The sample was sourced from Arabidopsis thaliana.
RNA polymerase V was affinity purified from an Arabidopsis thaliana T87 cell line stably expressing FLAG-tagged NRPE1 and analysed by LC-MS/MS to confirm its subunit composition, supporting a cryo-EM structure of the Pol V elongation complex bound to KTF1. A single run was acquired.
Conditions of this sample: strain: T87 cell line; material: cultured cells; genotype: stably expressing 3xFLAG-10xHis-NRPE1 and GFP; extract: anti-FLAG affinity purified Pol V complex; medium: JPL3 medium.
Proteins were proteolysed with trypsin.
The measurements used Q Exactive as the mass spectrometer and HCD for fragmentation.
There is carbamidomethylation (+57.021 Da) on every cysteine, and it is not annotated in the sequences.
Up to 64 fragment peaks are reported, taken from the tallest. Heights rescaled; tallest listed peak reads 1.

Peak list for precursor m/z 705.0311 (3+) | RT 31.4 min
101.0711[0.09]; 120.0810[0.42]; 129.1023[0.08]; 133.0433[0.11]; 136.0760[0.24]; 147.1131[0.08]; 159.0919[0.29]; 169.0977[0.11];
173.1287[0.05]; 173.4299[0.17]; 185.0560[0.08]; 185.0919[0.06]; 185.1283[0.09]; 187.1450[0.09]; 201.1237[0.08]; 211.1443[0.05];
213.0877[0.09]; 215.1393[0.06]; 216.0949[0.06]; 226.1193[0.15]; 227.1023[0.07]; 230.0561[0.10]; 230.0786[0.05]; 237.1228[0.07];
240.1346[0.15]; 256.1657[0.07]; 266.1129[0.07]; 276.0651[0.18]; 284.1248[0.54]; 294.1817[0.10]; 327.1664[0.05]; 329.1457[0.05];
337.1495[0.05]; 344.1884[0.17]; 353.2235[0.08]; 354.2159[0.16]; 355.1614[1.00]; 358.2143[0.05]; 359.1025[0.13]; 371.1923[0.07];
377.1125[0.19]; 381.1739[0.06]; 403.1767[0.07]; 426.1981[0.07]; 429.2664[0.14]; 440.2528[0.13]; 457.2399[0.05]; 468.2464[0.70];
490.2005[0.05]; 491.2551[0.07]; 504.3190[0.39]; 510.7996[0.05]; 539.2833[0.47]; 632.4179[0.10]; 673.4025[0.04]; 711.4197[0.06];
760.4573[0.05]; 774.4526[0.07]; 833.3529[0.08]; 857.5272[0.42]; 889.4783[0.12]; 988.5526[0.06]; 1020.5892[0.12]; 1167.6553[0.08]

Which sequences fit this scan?
1. CDTLSQQLFYPQKPLFK - secure

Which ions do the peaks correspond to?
{"147.1131": "y1", "294.1817": "y2", "504.3190": "y4", "632.4179": "y5", "857.5272": "y7", "429.2664": "y7^2+", "1020.5892": "y8", "510.7996": "y8^2+", "1167.6553": "y9", "276.0651": "b2", "377.1125": "b3", "490.2005": "b4", "833.3529": "b7", "129.1023": "y1-H2O", "359.1025": "b3-H2O", "133.0433": "a1", "354.2159": "int PQK", "358.2143": "int PLF", "457.2399": "int LSQQ", "711.4197": "int PQKPLF", "101.0711": "immonium Q", "120.0810": "immonium F", "136.0760": "immonium Y"}

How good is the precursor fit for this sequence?
The computed m/z is 705.0311; the error is therefore 0.0 ppm.